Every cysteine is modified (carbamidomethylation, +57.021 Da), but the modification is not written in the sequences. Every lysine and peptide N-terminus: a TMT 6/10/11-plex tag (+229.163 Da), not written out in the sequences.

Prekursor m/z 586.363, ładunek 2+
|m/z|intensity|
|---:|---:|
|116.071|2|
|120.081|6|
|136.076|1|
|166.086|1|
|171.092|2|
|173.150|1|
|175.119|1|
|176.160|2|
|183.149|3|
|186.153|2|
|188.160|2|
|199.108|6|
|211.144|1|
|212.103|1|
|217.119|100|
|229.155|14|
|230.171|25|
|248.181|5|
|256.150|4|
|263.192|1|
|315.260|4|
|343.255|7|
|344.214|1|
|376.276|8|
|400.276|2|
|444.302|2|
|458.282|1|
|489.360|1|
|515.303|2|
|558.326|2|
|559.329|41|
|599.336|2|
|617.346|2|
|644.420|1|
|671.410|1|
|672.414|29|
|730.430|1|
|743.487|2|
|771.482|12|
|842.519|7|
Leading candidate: LTDIVAIPT, 0.99
Modified residues: only the fixed ones | Share of listed intensity explained: 77% | Bonds covered: 7 of 8 | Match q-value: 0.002 | Specificity: one end was not made by the enzyme | Residues whose order the peaks leave open: P8-T9
Assignments: y2 at 217.119, b3 at 559.329, b4 at 672.414, tag ion at 230.171, b5 at 771.482, b1 at 343.255, b6 at 842.519, y2-H2O at 199.108, a1 at 315.260, internal IP-CO at 183.149, b2 at 444.302, a5 at 743.487, a4 at 644.420, internal IP at 211.144

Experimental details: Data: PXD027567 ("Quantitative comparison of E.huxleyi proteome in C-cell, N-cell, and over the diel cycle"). Species: Emiliania huxleyi. Enzyme used for proteolysis: trypsin. Instrument used: Q Exactive HF. Fragmentation used: HCD.